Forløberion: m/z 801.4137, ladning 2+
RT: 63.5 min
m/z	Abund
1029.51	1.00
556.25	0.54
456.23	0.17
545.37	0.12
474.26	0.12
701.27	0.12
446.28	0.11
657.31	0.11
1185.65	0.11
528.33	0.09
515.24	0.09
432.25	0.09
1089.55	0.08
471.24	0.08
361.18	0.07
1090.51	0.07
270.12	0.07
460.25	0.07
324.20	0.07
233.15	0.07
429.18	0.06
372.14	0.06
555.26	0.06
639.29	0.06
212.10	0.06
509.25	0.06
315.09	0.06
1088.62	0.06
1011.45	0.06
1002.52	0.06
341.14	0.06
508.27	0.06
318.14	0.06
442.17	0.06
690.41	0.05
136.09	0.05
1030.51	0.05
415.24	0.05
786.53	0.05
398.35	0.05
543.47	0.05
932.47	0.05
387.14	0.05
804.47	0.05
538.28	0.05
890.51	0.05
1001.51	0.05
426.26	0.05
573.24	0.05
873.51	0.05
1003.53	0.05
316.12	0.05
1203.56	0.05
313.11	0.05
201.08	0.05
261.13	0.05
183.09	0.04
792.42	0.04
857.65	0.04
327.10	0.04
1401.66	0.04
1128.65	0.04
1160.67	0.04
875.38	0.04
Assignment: GVLFGVPGAFTPGC[+57.0215]SK[+8.0142]
How sure: firm, 99%
PTMs: carbamidomethylation on C14 and a heavy SILAC label on K16
Elemental formula: C67[13C]6H112N16[15N]2O20S
Matched intensity: 56%
Bond coverage: 9 of 15
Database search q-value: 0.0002
Source protein: Peroxiredoxin-5, mitochondrial (PRDX5, P30044)
Precursor neutral mass: 1600.813 Da
Residues the ladder does not order: G1-L3, P12-K16
Marked peaks: 270.12 (b3), 442.17 (y4-NH3), 446.28 (a5), 456.23 (b5-H2O), 474.26 (b5), 515.24 (y10²⁺), 538.28 (y5-H2O), 545.37 (a6), 555.26 (b6-H2O), 556.25 (y5), 573.24 (b6), 639.29 (y6-H2O), 657.31 (y6), 792.42 (parent-H2O²⁺), 804.47 (y7), 875.38 (y8), 932.47 (y9), 1011.45 (y10-H2O), 1029.51 (y10), 1030.51 (y10 isotope), 1128.65 (y11), 1185.65 (y12)

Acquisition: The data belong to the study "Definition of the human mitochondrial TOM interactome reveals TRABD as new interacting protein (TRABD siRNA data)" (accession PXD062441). The sample is from Homo sapiens. Sample details: strain: HEK293 Flp-In T-REx; material: whole cell lysate; medium: SILAC DMEM high glucose with 10% dialyzed FBS; time: 72 h after siRNA transfection; silac mix: TRABD siRNA versus non-targeting siRNA. For digestion, trypsin was used. Acquired on Orbitrap Ascend with HCD. The fragment scans are low resolution (about ±0.5 m/z).